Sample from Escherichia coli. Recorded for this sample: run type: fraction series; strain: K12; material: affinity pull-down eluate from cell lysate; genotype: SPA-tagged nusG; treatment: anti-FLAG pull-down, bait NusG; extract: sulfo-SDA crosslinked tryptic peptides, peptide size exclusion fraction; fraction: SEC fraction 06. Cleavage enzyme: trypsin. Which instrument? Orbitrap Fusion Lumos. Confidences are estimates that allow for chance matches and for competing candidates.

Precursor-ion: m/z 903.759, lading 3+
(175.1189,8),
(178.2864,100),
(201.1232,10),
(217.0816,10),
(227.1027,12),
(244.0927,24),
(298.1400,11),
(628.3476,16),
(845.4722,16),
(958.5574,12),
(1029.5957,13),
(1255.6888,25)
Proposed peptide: SEEEMC(+57.02)ELFADIPEALANTVEIAK
Posterior probability: 0.60
Peak identities: 201.1232 is y2-NH3; 217.0816 is b2; 298.1400 is internal-PEA; 628.3476 is y12++; 845.4722 is y8; 958.5574 is y9; 1029.5957 is y10; 1255.6888 is y12